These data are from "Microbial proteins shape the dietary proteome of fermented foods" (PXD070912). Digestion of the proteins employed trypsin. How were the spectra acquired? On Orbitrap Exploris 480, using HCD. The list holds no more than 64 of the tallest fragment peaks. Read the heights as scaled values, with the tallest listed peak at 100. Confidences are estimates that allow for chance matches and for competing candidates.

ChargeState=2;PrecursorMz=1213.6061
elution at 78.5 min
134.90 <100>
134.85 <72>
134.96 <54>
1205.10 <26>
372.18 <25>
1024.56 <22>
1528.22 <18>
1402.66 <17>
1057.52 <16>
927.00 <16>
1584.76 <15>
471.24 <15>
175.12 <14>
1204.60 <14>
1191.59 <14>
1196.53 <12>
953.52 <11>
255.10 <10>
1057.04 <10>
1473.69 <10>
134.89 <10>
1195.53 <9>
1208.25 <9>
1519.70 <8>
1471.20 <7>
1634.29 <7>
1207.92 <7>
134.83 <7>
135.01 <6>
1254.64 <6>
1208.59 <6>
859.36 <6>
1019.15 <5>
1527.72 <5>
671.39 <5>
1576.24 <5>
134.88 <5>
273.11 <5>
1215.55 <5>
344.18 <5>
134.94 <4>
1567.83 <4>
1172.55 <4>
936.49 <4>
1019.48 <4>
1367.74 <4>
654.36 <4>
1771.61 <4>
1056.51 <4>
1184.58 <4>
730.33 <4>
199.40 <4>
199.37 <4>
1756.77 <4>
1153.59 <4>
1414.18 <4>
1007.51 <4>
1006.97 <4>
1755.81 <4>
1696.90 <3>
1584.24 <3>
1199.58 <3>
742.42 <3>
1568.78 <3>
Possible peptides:
#1 [Acetyl]-AAEMERESLITEAPNAPVTAQR (high)
Modifications: acetylation on the N-terminus | Elemental formula: C101H168N30O37S | Share of listed intensity explained: 28% | Observed mass: 2425.198 Da | Order not shown by the fragments: A1-E3, M4-E5, S8-L9, P14-N15, P17-Q21
Assigned peaks: {"y(1)": 175.12, "int(ITE)": 344.18, "y(6)-NH3": 654.36, "y(6)": 671.39, "b(6)": 730.33, "y(7)": 742.42, "b(7)": 859.36, "y(17)^2": 927.00, "y(9)-NH3": 936.49, "y(9)": 953.52, "y(10)": 1024.56, "y(19)^2": 1057.04, "y(11)": 1153.59, "b(10)": 1172.55, "p-H2O^2": 1204.60, "p-NH3^2": 1205.10, "y(12)": 1254.64, "y(13)": 1367.74, "b(12)": 1402.66, "b(13)": 1473.69, "y(15)": 1567.83, "y(16)": 1696.90, "b(16)": 1755.81}